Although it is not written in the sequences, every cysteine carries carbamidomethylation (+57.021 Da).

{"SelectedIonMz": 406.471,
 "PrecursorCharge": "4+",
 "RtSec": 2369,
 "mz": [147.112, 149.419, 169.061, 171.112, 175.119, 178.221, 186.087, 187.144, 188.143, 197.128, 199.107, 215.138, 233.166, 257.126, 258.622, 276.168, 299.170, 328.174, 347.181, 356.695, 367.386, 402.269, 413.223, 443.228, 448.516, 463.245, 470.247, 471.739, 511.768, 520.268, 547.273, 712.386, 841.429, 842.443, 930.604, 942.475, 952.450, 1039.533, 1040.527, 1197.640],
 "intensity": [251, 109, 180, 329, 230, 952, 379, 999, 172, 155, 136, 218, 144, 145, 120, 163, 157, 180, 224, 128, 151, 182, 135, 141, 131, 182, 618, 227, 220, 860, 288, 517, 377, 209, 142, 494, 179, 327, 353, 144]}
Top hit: ITIGQAPTEK(+114.04)GHTR - confident, 99%
Mods: a diglycine remnant of ubiquitin on K10 | Molecular formula: C68H115N23O23 | Explained intensity: 63% | Backbone bonds with an ion: 9 of 13 | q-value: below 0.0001 | Protein match: C-1-tetrahydrofolate synthase, cytoplasmic (MTHFD1, P11586) | Residues: 544-557 | Organism: Homo sapiens | Observed mass: 1621.855 Da
Marked peaks:
m/z 171.112: internal IG
m/z 175.119: y1
m/z 186.087: internal GQ
m/z 187.144: a2
m/z 197.128: b2-18
m/z 199.107: internal PT
m/z 215.138: b2
m/z 257.126: internal GQA
m/z 276.168: y2
m/z 299.170: internal IGQ
m/z 347.181: y8^3
m/z 356.695: y5^2
m/z 413.223: y3
m/z 470.247: y4
m/z 471.739: y7^2
m/z 520.268: y8^2
m/z 547.273: y9-17^2
m/z 712.386: y5
m/z 841.429: y6
m/z 942.475: y7
m/z 1039.533: y8

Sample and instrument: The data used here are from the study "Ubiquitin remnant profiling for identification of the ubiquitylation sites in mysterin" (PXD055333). The sample material stems from Homo sapiens. The sample: strain: HEK293T; material: cells; genotype: mysterin RING finger and ATPase mutant (H4014N/K2426A/K2775A) overexpression; extract: K-ε-GG ubiquitin remnant peptide enrichment. The proteins were cleaved with trypsin. The instrument in this experiment was Orbitrap Fusion Lumos; ions were fragmented by HCD.